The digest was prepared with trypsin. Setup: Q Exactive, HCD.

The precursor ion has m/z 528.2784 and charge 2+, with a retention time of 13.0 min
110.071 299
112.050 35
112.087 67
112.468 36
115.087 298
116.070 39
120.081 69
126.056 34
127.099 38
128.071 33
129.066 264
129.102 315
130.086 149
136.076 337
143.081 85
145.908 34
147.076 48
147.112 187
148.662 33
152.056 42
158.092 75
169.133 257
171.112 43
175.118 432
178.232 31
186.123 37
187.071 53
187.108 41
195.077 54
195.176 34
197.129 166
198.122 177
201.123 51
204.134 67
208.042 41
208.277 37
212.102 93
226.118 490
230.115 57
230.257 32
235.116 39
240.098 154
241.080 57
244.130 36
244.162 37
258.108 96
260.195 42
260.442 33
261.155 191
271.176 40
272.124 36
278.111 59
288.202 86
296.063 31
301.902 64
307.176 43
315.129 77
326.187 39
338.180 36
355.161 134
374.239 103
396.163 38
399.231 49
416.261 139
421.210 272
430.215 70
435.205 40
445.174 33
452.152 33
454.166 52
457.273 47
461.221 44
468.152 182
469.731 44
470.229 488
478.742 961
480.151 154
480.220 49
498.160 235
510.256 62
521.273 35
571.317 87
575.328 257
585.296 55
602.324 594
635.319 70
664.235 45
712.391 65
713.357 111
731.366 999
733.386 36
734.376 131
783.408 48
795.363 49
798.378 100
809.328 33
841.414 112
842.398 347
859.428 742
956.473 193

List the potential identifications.
VPQEGEQIR
Estimated probability: 99%
Other possibilities: none close

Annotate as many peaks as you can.
* 112.087 = Imm-R-NH3
* 158.092 = y1-NH3
* 169.133 = a2
* 175.118 = y1
* 187.071 = internal-EG
* 197.129 = b2
* 198.122 = internal-PQ-CO
* 226.118 = internal-PQ
* 230.115 = internal-QE-CO
* 240.098 = internal-QE-H2O
* 258.108 = internal-QE
* 271.176 = y2-NH3
* 288.202 = y2
* 307.176 = b3-H2O
* 315.129 = internal-QEG
* 355.161 = internal-PQE
* 399.231 = y3-NH3
* 416.261 = y3
* 421.210 = y7-H2O^2
* 430.215 = y7^2
* 470.229 = y8-NH3^2
* 478.742 = y8^2
* 585.296 = y5-NH3
* 602.324 = y5
* 713.357 = y6-H2O
* 731.366 = y6
* 841.414 = y7-H2O
* 842.398 = y7-NH3
* 859.428 = y7
* 956.473 = y8

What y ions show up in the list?
y1, y2, y3, y5, y6, y7 and y8.

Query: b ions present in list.
b2.

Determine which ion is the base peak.
m/z 731.366 corresponds to y6, i.e. the last 6 residues (EGEQIR), charge 1+.

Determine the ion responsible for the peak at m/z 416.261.
mz=416.261; ion=y3; description=the last 3 residues (QIR), charge 1+